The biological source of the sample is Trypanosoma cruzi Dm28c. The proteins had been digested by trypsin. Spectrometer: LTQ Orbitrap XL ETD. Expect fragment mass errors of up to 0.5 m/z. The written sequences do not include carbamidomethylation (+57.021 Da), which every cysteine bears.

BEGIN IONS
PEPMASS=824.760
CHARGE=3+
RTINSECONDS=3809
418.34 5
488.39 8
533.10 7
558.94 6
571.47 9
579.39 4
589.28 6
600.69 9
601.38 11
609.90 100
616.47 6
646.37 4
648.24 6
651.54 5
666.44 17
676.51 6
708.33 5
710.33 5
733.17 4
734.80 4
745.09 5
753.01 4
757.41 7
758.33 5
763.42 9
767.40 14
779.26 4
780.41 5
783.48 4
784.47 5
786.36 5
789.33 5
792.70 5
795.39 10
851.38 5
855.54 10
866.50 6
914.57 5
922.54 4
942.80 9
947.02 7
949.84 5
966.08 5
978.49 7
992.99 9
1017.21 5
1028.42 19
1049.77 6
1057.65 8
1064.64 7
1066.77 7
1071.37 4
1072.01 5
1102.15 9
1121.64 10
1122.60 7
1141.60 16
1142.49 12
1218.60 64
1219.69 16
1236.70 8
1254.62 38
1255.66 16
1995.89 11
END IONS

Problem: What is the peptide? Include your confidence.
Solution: GLVAFTSSSAGYLPGPTATLYSPSK
How sure: near certain, 99%
Also possible: none close

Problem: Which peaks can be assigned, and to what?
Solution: 418.34 y4, 488.39 b5, 571.47 b12++, 589.28 b6, 609.90 y12++, 666.44 y13++, 763.42 b8, 767.40 y15-H2O++, 795.39 y7, 855.54 y17++, 866.50 y8, 942.80 y19++, 978.49 b11, 992.99 y20++, 1028.42 b21++, 1057.65 y21-H2O++, 1064.64 y10, 1066.77 y21++, 1102.15 y22++, 1121.64 y11, 1122.60 y11 isotope, 1141.60 b12, 1142.49 b12 isotope, 1218.60 y12, 1219.69 y12 isotope, 1236.70 b13-H2O, 1254.62 b13, 1255.66 b13 isotope

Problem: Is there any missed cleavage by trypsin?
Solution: No.

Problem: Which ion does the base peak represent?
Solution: The signal at m/z 609.90 is annotated y12++: the last 12 residues (PGPTATLYSPSK), charge 2+.

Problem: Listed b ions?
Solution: b5, b6, b8, b11, b12, b13 and b21.

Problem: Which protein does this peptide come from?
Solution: 3-ketoacyl-CoA reductase (TCDM_06071, V5BCN8), residues 182 to 206.